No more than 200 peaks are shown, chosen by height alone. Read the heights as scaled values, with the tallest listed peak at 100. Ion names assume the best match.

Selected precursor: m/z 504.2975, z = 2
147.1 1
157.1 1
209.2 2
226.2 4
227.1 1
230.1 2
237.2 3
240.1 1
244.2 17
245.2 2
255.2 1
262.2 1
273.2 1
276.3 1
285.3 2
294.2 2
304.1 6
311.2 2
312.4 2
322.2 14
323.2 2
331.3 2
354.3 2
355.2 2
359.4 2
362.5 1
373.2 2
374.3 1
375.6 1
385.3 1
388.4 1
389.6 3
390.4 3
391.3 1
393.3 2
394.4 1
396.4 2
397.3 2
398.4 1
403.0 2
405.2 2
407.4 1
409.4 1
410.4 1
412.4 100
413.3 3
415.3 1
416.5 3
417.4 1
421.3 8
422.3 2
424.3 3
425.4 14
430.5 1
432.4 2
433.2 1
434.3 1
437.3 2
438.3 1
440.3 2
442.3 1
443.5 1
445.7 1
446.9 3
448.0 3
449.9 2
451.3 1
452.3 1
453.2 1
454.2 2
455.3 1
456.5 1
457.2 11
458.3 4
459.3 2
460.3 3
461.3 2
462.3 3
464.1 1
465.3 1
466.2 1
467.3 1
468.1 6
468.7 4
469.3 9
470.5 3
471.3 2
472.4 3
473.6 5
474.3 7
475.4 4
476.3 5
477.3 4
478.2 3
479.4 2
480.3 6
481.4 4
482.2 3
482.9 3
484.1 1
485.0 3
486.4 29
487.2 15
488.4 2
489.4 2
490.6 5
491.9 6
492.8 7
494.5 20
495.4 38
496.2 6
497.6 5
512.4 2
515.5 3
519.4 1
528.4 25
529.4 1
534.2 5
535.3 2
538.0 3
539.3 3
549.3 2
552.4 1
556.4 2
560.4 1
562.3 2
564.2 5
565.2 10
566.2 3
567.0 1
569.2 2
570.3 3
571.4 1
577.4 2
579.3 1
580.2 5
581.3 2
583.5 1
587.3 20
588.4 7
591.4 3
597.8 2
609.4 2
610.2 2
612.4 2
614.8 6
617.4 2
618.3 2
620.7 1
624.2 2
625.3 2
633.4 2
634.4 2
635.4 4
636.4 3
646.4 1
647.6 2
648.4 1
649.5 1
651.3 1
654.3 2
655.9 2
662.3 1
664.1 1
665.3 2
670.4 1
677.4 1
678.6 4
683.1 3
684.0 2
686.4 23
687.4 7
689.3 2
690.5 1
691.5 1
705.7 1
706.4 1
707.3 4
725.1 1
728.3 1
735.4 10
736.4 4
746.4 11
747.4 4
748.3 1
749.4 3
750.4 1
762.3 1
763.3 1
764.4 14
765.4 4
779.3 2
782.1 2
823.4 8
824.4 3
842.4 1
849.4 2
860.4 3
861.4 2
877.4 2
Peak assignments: [(244.2, "y2"), (373.2, "y3"), (474.3, "y4"), (587.3, "y5"), (686.4, "y6"), (823.4, "y7"), (412.4, "y7^2"), (322.2, "b3"), (421.3, "b4"), (534.2, "b5"), (635.4, "b6"), (764.4, "b7"), (226.2, "y2-H2O"), (355.2, "y3-H2O"), (457.2, "y4-NH3"), (570.3, "y5-NH3"), (304.1, "b3-H2O"), (746.4, "b7-H2O"), (495.4, "prec-H2O^2"), (422.3, "b4 13C"), (458.3, "y4-NH3 13C"), (535.3, "b5 13C"), (571.4, "y5-NH3 13C"), (588.4, "y5 13C"), (687.4, "y6 13C"), (747.4, "b7-H2O 13C"), (765.4, "b7 13C"), (824.4, "y7 13C")]
First choice: AIHVITEPK
Conf.: 0.99
Modified residues: none
Chemical formula: C46H78N12O13
Monoisotopic mass: 1006.5811 Da
Bond coverage: 6 of 8
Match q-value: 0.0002
Residues the ladder does not order: A1-I2, P8-K9

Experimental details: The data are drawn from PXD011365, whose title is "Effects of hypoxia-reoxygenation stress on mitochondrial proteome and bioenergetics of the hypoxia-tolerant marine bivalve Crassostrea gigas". Organism: Magallana gigas. Conditions of this sample: material: gill mitochondria; extract: phosphoprotein-enriched mitochondrial proteins. enzyme=trypsin. Fragmented by CID. MS2 resolution: low (0.5 m/z tolerance).